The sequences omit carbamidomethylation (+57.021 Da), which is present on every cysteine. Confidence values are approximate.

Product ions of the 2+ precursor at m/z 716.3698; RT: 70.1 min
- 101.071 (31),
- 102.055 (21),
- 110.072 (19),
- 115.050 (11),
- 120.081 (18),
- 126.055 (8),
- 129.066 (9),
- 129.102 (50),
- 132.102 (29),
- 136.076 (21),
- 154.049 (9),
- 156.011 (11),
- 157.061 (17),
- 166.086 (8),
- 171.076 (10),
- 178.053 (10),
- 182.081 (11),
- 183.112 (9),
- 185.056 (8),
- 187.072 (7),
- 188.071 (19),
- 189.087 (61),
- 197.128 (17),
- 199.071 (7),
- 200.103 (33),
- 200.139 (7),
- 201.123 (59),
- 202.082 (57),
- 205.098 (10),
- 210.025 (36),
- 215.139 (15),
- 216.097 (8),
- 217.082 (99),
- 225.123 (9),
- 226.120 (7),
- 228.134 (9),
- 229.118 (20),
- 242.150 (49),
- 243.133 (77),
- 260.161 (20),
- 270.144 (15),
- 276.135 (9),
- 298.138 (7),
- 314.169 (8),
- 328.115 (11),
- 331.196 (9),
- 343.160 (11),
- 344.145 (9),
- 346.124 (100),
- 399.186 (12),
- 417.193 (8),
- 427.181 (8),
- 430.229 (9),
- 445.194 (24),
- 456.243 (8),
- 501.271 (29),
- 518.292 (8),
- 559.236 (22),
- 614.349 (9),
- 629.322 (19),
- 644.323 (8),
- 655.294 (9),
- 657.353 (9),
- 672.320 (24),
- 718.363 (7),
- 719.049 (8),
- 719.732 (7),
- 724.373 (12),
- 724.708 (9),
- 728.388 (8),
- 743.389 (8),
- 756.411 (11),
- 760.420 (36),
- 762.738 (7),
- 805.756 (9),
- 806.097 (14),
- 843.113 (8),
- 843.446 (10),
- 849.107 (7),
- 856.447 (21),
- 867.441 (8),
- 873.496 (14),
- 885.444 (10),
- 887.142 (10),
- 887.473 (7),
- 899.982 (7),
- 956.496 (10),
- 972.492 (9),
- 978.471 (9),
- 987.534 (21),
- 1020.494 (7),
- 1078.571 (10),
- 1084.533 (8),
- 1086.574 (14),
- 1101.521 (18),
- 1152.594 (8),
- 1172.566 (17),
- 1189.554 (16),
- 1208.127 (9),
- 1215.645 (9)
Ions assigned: y1 (132.10), y2 (260.16), y3 (331.20), y7 (760.42), y8 (873.50), y9 (987.53), y11 (1215.65), b2 (217.08), b3 (346.12), b4 (445.19), b5 (559.24), b6 (672.32), b9 (972.49), b10 (1101.52), b11 (1172.57), y2-H2O (242.15), y2-NH3 (243.13), y3-NH3 (314.17), y7-NH3 (743.39), b2-H2O (199.07), b3-H2O (328.12), b4-H2O (427.18), b6-NH3 (655.29), b10-NH3 (1084.53), a2 (189.09), a6 (644.32), internal EVN (343.16), internal KTAE (430.23), internal EVNI (456.24), imm Q (101.07), imm E (102.06)
Possible identities:
  SEEVNIKTAEAQL (high)
PTMs: none
Chemical formula: C60H102N16O24
Calculated mass: 1430.7253 Da
Error: -0.2 ppm
Backbone bonds with an ion: 9 of 12
Protein match: Flotillin-2 (FLOT2, Q14254)
Precursor neutral mass: 1430.725 Da
Order taken from the database: S1-E2, K7-A9

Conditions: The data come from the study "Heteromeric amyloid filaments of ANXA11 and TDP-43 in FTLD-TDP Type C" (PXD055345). The sample was sourced from Homo sapiens. The protein sample was treated with chymotrypsin for digestion. Which instrument and fragmentation? Q Exactive Plus and HCD.